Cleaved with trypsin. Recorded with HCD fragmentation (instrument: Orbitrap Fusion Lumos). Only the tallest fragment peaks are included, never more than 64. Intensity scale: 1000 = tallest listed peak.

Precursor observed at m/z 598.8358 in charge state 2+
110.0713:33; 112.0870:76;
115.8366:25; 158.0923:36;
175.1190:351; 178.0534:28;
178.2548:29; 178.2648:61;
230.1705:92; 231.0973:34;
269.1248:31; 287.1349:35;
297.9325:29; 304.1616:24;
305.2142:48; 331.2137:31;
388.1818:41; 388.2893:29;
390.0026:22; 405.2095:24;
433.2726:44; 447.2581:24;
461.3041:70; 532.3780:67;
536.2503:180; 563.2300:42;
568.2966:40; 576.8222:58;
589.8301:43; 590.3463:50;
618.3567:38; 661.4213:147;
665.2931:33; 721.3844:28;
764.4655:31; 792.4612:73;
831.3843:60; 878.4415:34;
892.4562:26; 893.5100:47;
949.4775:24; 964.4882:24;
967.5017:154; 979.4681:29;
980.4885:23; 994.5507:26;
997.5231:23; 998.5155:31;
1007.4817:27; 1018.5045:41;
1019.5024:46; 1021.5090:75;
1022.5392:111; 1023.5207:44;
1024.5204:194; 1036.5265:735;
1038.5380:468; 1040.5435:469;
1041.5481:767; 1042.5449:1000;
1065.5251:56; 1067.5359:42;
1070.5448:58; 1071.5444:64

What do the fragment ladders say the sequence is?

The precursor appears at m/z 598.8358 with charge 2+; its neutral mass is 1195.657 Da.

y ions in order from the C-terminus, measured from water plus a proton (19.018):
y1 175.1190: +156.1012 = R
y2 304.1616: +129.0426 = E
y3 405.2095: +101.0479 = T
y4 536.2503: +131.0408 = M
y5 665.2931: +129.0428 = E
Mass difference, last y ion to MH+: 531.37 = a gap consistent with K(+304.21) + V

b series, N-terminal end first, starting from the mass of a proton (1.007):
b2 532.3780: +531.3707 = a gap consistent with K(+304.21) + V
b3 661.4213: +129.0433 = E
b4 792.4612: +131.0399 = M
b5 893.5100: +101.0488 = T
Spacing between the final b ion and MH+ minus water: 285.14 = a gap consistent with E + R, or V + W

So far the sequence reads [531.3707]EMTER, with masses in place of the unread parts.

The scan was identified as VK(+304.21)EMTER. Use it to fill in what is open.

The gap of 531.3707 is VK(+304.21), calculated 531.371.
Whole peptide: calculated 1195.656 Da, measured 1195.657.

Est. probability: 0.98
Matched peaks:
175.1190: y1
536.2503: y4
661.4213: b3
112.0870: imm R-NH3
792.4612: b4
532.3780: b2
305.2142: cleaved tag
893.5100: b5
589.8301: prec-H2O++
388.1818: y3-NH3
158.0923: y1-NH3
287.1349: y2-NH3
665.2931: y5
764.4655: a4
405.2095: y3
304.1616: y2
447.2581: b5++